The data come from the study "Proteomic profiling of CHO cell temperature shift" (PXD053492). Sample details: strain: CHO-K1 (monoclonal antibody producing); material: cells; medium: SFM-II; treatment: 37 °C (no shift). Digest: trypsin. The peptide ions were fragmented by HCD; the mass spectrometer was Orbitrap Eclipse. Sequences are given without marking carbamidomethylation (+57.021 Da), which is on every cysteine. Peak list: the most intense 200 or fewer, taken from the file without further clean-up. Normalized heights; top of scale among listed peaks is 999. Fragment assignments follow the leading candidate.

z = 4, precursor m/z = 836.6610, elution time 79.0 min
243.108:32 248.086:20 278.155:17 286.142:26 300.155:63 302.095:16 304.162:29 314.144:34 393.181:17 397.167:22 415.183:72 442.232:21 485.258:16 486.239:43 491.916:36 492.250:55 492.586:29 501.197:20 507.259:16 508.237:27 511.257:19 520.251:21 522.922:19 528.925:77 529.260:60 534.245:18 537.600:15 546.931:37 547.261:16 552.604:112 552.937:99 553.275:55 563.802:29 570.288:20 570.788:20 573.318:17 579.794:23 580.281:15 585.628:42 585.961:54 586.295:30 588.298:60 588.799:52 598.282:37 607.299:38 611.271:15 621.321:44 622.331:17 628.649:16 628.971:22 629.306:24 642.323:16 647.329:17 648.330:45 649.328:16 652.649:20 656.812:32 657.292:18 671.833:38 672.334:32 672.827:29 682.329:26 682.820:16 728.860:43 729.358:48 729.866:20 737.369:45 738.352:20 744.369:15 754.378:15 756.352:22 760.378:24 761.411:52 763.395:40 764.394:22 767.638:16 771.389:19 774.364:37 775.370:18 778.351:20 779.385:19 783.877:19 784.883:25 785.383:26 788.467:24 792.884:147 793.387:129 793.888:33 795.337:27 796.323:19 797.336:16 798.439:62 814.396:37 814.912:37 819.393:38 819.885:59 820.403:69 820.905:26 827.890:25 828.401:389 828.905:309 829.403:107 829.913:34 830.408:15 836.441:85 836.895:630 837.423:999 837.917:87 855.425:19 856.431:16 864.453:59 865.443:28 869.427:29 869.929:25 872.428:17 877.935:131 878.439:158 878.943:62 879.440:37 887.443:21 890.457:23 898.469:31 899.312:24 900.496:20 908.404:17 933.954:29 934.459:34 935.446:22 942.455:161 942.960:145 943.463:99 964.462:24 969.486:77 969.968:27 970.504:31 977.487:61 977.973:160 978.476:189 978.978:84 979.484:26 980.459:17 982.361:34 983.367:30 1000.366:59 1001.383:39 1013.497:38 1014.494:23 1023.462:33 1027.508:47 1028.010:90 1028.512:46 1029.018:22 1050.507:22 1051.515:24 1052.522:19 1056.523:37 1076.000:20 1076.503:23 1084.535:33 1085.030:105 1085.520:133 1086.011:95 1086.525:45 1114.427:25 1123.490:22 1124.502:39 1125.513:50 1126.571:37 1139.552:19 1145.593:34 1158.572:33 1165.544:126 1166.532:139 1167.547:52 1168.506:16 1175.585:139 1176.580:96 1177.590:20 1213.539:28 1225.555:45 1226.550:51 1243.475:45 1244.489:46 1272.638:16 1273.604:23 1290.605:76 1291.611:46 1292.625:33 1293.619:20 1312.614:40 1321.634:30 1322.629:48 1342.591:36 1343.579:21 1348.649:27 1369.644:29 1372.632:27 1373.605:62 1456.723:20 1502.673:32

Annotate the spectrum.
243.108 int. NQ, 300.155 int. AVE, 314.144 int. NQA, 415.183 int. EAVD, 486.239 b13³⁺, 507.259 b9²⁺, 508.237 b4, 528.925 b14³⁺, 529.260 b14³⁺+i, 552.604 b15³⁺, 552.937 b15³⁺+i, 553.275 b15³⁺+2i, 563.802 b10²⁺, 585.628 b16³⁺, 585.961 b16³⁺+i, 586.295 b16³⁺+2i, 588.298 y11²⁺, 588.799 y11²⁺+i, 621.321 b5, 648.330 y6, 649.328 y6+i, 671.833 b12²⁺, 672.334 b12²⁺+i, 728.860 b13²⁺, 729.358 b13²⁺+i, 729.866 b13²⁺+2i, 761.411 y7, 783.877 b14-H2O²⁺, 792.884 b14²⁺, 793.387 b14²⁺+i, 793.888 b14²⁺+2i, 819.393 b15-H2O²⁺, 819.885 b15-NH3²⁺, 828.401 b15²⁺, 828.905 b15²⁺+i, 829.403 b15²⁺+2i, 855.425 b7, 856.431 b7+i, 869.427 b16-NH3²⁺, 869.929 b16-NH3²⁺+i, 877.935 b16²⁺, 878.439 b16²⁺+i, 878.943 b16²⁺+2i, 879.440 b16²⁺+3i, 890.457 y8, 933.954 b17-NH3²⁺, 934.459 b17-NH3²⁺+i, 942.455 b17²⁺, 942.960 b17²⁺+i, 943.463 b17²⁺+2i, 977.487 y9, 977.973 b18²⁺, 978.476 b18²⁺+i, 978.978 b18²⁺+2i, 979.484 b18²⁺+3i, 1013.497 b9, 1014.494 b9+i, 1027.508 b19²⁺, 1028.010 b19²⁺+i, 1028.512 b19²⁺+2i, 1029.018 b19²⁺+3i, 1085.030 b20²⁺, 1158.572 y11-NH3, 1175.585 y11, 1176.580 y11+i, 1177.590 y11+2i, 1290.605 y12, 1291.611 y12+i, 1292.625 y12+2i, 1293.619 y12+3i, 1348.649 b25²⁺

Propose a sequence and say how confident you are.
* KYTDLPHGTISENQAVEAVDPTSELKNQAST: firm, 99%

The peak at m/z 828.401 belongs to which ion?
m/z 828.401 is b15²⁺: the first 15 residues (KYTDLPHGTISENQA), charge 2+.

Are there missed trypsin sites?
The missed-cleavage count is 2, with no cut after K1 and K26.

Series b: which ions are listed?
b4, b5, b7, b9, b10, b12, b13, b14, b15, b16, b17, b18, b19, b20 and b25.

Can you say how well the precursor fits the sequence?
Theoretical m/z 836.6627; mass error -2.0 ppm.